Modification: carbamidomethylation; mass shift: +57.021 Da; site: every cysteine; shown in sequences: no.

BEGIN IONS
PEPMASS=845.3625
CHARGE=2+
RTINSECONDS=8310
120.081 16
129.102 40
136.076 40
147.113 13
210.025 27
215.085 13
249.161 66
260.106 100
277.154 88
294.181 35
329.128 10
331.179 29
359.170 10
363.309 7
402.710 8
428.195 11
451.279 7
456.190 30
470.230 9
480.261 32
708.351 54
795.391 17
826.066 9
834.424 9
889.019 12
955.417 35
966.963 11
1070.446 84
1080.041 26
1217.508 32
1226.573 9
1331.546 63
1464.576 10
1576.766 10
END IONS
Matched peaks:
b3+: 260.106
y2-NH3+: 277.154
y8+: 1070.446
y10+: 1331.546
y5+: 708.351
y1-H2O+: 129.102
y2+: 294.181
y7+: 955.417
y3+: 480.261
y9+: 1217.508
b5-NH3+: 456.190
a4+: 331.179
y6+: 795.391
imm(F): 120.081
y1+: 147.113
b4+: 359.170
Possible sequences:
* AGMVNFDCSPMWFK (high, 99%)
Modifications: only the fixed ones; Elemental formula: C76H108N18O20S3; Monoisotopic mass: 1688.7149 Da; Precursor error: -2.7 ppm; Matched intensity: 70%; Source protein: Aromatic-L-amino-acid decarboxylase (bas-1, O45137); Protein positions: 353-366; Species: Caenorhabditis elegans; Observed mass: 1688.710 Da

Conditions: Sample source (organism): Caenorhabditis elegans. Sample details: material: whole worms; extract: tryptic digest of worm lysate. The proteins underwent trypsin digestion. Spectra from Q Exactive.